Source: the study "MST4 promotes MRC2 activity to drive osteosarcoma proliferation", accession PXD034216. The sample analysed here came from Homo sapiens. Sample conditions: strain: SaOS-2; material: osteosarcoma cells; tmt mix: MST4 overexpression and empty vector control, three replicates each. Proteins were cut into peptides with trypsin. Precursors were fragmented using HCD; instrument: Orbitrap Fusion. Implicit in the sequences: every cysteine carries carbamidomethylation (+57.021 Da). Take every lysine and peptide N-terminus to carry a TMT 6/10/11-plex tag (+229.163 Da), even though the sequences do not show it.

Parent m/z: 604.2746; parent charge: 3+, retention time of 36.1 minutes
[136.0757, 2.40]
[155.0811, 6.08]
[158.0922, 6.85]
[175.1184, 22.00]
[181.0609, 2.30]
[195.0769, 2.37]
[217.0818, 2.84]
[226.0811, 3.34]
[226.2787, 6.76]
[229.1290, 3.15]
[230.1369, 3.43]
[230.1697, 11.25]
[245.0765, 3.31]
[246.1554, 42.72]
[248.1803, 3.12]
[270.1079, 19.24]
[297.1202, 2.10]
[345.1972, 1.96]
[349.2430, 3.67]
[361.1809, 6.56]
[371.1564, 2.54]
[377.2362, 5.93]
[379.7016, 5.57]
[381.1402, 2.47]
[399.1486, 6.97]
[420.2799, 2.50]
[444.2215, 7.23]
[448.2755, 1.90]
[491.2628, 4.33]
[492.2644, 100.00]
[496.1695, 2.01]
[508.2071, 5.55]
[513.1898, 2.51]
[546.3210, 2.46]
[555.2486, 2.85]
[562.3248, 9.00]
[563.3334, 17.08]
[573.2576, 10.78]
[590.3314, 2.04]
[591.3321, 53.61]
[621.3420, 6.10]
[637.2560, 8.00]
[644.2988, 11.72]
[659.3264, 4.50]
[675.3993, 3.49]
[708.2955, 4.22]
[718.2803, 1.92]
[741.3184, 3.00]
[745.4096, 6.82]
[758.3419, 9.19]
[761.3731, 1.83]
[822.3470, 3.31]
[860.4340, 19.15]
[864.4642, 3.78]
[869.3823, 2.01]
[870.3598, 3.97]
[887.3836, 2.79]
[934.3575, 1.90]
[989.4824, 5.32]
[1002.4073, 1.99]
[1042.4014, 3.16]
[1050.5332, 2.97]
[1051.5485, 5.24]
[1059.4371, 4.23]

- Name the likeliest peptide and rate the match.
  FDVPGDENAEM(+15.99)DAR, probability 0.99

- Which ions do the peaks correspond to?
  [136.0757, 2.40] none
[155.0811, 6.08] internal-PG
[158.0922, 6.85] y1-NH3
[175.1184, 22.00] y1
[181.0609, 2.30] none
[195.0769, 2.37] none
[217.0818, 2.84] internal-DE-CO
[226.0811, 3.34] none
[226.2787, 6.76] none
[229.1290, 3.15] y2-NH3
[230.1369, 3.43] none
[230.1697, 11.25] tag ion
[245.0765, 3.31] internal-DE
[246.1554, 42.72] y2
[248.1803, 3.12] none
[270.1079, 19.24] internal-PGD
[297.1202, 2.10] none
[345.1972, 1.96] none
[349.2430, 3.67] a1
[361.1809, 6.56] y3
[371.1564, 2.54] none
[377.2362, 5.93] b1
[379.7016, 5.57] none
[381.1402, 2.47] none
[399.1486, 6.97] internal-PGDE
[420.2799, 2.50] none
[444.2215, 7.23] y4-CH4SO
[448.2755, 1.90] none
[491.2628, 4.33] none
[492.2644, 100.00] b2
[496.1695, 2.01] none
[508.2071, 5.55] none
[513.1898, 2.51] internal-PGDEN
[546.3210, 2.46] none
[555.2486, 2.85] none
[562.3248, 9.00] none
[563.3334, 17.08] a3
[573.2576, 10.78] y5-CH4SO
[590.3314, 2.04] none
[591.3321, 53.61] b3
[621.3420, 6.10] none
[637.2560, 8.00] y5
[644.2988, 11.72] y6-CH4SO
[659.3264, 4.50] none
[675.3993, 3.49] none
[708.2955, 4.22] y6
[718.2803, 1.92] none
[741.3184, 3.00] none
[745.4096, 6.82] b5
[758.3419, 9.19] y7-CH4SO
[761.3731, 1.83] none
[822.3470, 3.31] y7
[860.4340, 19.15] b6
[864.4642, 3.78] none
[869.3823, 2.01] none
[870.3598, 3.97] none
[887.3836, 2.79] y8-CH4SO
[934.3575, 1.90] y8-NH3
[989.4824, 5.32] b7
[1002.4073, 1.99] y9-CH4SO
[1042.4014, 3.16] none
[1050.5332, 2.97] none
[1051.5485, 5.24] none
[1059.4371, 4.23] y10-CH4SO

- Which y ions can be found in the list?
  y1, y2, y3, y5, y6 and y7.

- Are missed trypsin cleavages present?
  Missed sites: 0.